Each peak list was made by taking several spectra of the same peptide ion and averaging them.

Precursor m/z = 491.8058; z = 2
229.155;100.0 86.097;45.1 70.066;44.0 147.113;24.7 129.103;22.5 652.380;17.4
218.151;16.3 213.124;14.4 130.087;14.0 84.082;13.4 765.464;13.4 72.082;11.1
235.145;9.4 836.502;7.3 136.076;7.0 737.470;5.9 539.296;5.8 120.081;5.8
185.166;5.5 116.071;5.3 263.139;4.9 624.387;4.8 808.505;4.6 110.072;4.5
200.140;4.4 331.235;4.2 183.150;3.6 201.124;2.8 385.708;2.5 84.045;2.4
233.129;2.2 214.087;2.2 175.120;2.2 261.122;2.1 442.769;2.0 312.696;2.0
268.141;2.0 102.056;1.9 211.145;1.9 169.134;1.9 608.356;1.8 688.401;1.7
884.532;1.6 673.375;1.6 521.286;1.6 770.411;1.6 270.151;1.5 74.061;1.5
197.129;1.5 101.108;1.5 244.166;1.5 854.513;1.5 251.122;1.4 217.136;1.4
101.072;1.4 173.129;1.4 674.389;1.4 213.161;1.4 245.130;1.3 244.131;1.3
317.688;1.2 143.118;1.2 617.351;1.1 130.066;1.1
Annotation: imm(T) 74.061, a1 84.045, imm(K-NH3) 84.082, imm(L/I) 86.097, imm(K) 101.108, y1-H2O 129.103, y1-NH3 130.087, y1 147.113, y2-H2O 200.140, y2-NH3 201.124, y2 218.151, b2 268.141, b5++ 270.151, b6-H2O++ 317.688, y3 331.235, b5-H2O 521.286, b5 539.296, a6 624.387, b6 652.380, a7 737.470, b7 765.464, a8 808.505, b8 836.502
Leading candidate: E[Glu->pyro-Glu]RGITILAK (99%)
Theoretical neutral mass: 981.5971 Da; Order not shown by the fragments: E1-R2, G3-T5

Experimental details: The sample comes from Escherichia coli. The data were collected using HCD fragmentation.